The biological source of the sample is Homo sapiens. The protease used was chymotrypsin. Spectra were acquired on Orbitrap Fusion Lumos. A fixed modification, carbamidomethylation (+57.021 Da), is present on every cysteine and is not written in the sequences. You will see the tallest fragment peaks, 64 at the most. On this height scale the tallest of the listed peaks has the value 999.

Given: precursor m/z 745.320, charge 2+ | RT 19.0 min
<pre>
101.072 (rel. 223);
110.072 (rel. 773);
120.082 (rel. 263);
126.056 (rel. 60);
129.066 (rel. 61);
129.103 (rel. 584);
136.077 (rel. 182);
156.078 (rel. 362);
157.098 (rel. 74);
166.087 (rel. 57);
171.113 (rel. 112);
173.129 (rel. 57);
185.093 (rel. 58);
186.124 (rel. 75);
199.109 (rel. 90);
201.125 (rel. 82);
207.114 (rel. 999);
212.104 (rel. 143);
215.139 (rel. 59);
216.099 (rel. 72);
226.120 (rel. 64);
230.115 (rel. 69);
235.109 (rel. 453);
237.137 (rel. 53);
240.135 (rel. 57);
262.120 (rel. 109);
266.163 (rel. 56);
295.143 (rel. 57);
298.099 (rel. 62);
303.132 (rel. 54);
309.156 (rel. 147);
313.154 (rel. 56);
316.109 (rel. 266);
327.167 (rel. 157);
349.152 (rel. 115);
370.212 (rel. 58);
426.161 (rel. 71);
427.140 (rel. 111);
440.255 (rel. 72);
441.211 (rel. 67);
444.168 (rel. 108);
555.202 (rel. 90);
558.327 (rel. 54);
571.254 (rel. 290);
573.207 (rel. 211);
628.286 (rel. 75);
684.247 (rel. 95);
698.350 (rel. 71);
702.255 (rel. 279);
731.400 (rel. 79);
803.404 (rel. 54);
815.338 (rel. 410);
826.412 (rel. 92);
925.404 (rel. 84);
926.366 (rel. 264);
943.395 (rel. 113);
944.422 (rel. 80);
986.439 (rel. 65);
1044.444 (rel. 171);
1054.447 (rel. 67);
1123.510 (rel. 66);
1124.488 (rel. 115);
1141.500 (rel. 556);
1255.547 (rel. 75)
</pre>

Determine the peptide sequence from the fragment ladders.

The precursor ion at m/z 745.320 carries charge 2+, so its neutral mass is 1488.625 Da.

Reading from the C-terminal end, the y series starts at water plus a proton (19.018):
y1 156.078: +137.060 = H
y2 316.109: +160.031 = C(+57.02)
y3 444.168: +128.059 = Q
y4 573.207: +129.039 = E
y5 702.255: +129.048 = E
y6 815.338: +113.083 = L/I
y7 943.395: +128.057 = Q
y8 1044.444: +101.049 = T
y9 1141.500: +97.056 = P
y10 1255.547: +114.047 = N
Intact peptide (MH+) less the final y ion: 234.09 = a mass that would fit A + Y, or F + S, or M(+15.99) + S

Beginning at a proton (1.007), read the b ions from the N-terminus:
b2 235.109: +234.102 = a mass that would fit A + Y, or F + S, or H + P
b3 349.152: +114.043 = N

Sequence with mass gaps: [gap 234.102]NPTQLEEQCH. Any L could be I.

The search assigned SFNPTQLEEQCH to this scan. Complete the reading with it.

SF accounts for the 234.102 gap (calc. 234.100).
The whole peptide comes to 1488.630 Da, against 1488.625 measured.

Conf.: 99%
Matched peaks:
y1: 156.078
y2: 316.109
y3: 444.168
y4: 573.207
y5: 702.255
y6: 815.338
y7: 943.395
y8: 1044.444
y9: 1141.500
y9²⁺: 571.254
y10: 1255.547
b2: 235.109
b3: 349.152
y2-H2O: 298.099
y3-H2O: 426.161
y3-NH3: 427.140
y4-H2O: 555.202
y5-H2O: 684.247
y7-NH3: 926.366
a2: 207.114
PT-CO internal: 171.113
PT internal: 199.109
NP internal: 212.104
TQ internal: 230.115
FN internal: 262.120
NPT-H2O internal: 295.143
PTQ-H2O internal: 309.156
NPT internal: 313.154
PTQ internal: 327.167
PTQL internal: 440.255
NPTQ internal: 441.211
imm(Q): 101.072
imm(H): 110.072
imm(F): 120.082